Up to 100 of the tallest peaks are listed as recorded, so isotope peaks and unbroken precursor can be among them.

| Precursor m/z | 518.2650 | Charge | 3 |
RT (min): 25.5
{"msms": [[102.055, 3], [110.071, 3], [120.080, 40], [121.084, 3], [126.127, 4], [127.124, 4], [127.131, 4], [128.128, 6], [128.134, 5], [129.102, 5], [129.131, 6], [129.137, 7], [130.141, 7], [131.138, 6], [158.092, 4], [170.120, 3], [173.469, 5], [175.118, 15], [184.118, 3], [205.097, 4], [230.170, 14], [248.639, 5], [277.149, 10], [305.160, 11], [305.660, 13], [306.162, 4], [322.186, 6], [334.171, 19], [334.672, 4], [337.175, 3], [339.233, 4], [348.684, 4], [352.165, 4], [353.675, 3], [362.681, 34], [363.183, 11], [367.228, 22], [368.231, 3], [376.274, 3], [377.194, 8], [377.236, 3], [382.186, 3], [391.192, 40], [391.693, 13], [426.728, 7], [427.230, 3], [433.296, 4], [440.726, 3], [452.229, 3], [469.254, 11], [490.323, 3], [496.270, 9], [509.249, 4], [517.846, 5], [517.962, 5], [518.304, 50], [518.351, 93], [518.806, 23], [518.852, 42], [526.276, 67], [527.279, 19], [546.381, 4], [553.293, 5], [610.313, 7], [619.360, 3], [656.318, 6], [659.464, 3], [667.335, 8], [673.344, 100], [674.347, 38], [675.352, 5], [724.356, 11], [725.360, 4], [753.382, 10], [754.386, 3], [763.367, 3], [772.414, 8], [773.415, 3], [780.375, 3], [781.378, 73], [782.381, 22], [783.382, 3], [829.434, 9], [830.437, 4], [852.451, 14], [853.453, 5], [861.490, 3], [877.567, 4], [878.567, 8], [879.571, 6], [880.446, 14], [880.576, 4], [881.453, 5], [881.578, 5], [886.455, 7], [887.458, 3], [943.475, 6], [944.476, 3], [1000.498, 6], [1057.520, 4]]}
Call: (tmt)-HEGGGGGVFGFFR
How sure: 99%
Formula: C69[13C]4H102N19[15N]O18
Backbone bonds with an ion: 12 of 12
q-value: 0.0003
From protein: Protein kinase domain-containing protein (CTHT_0041300, G0SA79)
Residues: 543-555
Precursor neutral mass: 1551.773 Da
Residues the ladder does not order: none
Annotation: y1 175.118; y2 322.186; y3 469.254; y4 526.276; y5 673.344; y5^2 337.175; y6 772.414; y7 829.434; y8 886.455; y9 943.475; y10 1000.498; y11 1057.520; b1 367.228; b1^2 184.118; b2 496.270; b2^2 248.639; b3 553.293; b3^2 277.149; b4 610.313; b4^2 305.660; b5 667.335; b5^2 334.171; b6 724.356; b6^2 362.681; b7 781.378; b7^2 391.192; b8 880.446; b8^2 440.726; y1-NH3 158.092; y2-NH3 305.160; y3-NH3 452.229; y4-NH3 509.249; y5-NH3 656.318; b6-H2O^2 353.675; b7-H2O 763.367; b7-H2O^2 382.186; a1 339.233; a7 753.382; a8 852.451; int FG 205.097; int FGF 352.165; immonium E 102.055; immonium H 110.071; immonium F 120.080; whole tag 230.170; tag reporter 126.127; tag reporter 127.124; tag reporter 127.131; tag reporter 128.128; tag reporter 128.134; tag reporter 129.131; tag reporter 129.137; tag reporter 130.141; tag reporter 131.138; immonium F M+1 121.084; b4^2 M+1 306.162; b5^2 M+1 334.672; b6^2 M+1 363.183; b1 M+1 368.231; b7^2 M+1 391.693; y4 M+1 527.279; y5 M+1 674.347; y5 M+2 675.352; b6 M+1 725.360; a7 M+1 754.386; y6 M+1 773.415; b7 M+1 782.381; b7 M+2 783.382; y7 M+1 830.437; a8 M+1 853.453; b8 M+1 881.453; y8 M+1 887.458; y9 M+1 944.476

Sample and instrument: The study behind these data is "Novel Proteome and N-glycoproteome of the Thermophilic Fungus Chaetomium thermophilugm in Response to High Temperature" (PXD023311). Material from Thermochaetoides thermophila was analysed. Recorded for this sample: strain: CGMCC 3.17990; material: mycelium; medium: CCM medium; time: 3 days growth; temperature: 30, 50 and 55 °C mixed in one TMT set; fraction: 18. The proteins were cleaved with trypsin. The mass spectrometer used was Q Exactive Plus, with HCD as the fragmentation method.